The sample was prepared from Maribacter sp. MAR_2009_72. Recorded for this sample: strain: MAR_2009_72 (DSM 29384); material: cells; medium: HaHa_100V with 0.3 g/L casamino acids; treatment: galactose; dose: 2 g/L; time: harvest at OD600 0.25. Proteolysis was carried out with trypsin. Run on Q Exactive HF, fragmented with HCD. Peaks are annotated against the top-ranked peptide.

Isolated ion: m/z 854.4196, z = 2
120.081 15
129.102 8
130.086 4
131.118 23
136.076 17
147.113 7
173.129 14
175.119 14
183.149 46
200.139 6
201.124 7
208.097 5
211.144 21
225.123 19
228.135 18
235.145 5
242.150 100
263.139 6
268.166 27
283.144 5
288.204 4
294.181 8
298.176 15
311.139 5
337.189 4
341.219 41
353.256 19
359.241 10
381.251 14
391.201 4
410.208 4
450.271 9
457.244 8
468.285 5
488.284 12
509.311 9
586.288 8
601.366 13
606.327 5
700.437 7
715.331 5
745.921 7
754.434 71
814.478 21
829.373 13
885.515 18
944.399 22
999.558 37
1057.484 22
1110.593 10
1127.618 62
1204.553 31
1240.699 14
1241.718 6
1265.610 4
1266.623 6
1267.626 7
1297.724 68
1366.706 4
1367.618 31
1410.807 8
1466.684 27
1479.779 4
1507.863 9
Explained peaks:
m/z 147.113: y1
m/z 294.181: y2
m/z 457.244: y3
m/z 586.288: y4
m/z 715.331: y5
m/z 829.373: y6
m/z 944.399: y7
m/z 1057.484: y8
m/z 1204.553: y9
m/z 1367.618: y10
m/z 1466.684: y11
m/z 242.150: b2
m/z 341.219: b3
m/z 129.102: y1-H2O
m/z 130.086: y1-NH3
m/z 225.123: b2-NH3
m/z 391.201: QVY internal
m/z 410.208: VYF internal
m/z 120.081: Imm-F
m/z 136.076: Imm-Y
Matches:
1. IQVYFIDNEEYFK: firm
PTMs: none | Calculated mass: 1706.8192 Da | Error: +3.2 ppm | Intensity explained: 37% | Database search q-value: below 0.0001 | Measured neutral mass: 1706.825 Da | Order not shown by the fragments: I1-Q2